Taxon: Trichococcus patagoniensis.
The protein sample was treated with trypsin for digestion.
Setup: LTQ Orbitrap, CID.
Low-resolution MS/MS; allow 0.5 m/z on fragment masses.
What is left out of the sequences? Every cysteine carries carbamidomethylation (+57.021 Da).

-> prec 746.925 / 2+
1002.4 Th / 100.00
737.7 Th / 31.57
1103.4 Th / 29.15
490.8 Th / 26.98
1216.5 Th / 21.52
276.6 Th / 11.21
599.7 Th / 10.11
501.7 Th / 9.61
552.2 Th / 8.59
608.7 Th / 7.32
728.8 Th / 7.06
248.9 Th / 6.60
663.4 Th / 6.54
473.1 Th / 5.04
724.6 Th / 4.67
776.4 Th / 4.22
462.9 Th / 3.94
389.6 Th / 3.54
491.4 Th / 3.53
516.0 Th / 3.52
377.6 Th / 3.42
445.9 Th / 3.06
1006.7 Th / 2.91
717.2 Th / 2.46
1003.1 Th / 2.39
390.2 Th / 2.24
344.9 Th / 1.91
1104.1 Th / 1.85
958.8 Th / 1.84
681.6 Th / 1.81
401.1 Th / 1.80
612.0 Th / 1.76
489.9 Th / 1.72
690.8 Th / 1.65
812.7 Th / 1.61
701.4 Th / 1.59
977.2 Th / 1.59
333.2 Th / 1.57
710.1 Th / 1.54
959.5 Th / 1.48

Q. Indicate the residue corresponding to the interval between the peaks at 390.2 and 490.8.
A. Gap of 100.6 observed, consistent with residue mass 101.0 for threonine (T).

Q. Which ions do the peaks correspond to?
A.
1002.4: y8
737.7: precursor-H2O^2+
1103.4: y9
490.8: b4
1216.5: y10
599.7: y10-H2O^2+
501.7: y8^2+
552.2: y9^2+
608.7: y10^2+
248.9: a2
663.4: y5
473.1: b4-H2O
776.4: y6
516.0: y4
717.2: b6
390.2: b3
401.1: y3

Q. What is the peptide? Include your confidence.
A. YLLTPEIFDILR
ID confidence: confident, 99%

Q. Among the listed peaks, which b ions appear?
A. b3, b4 and b6.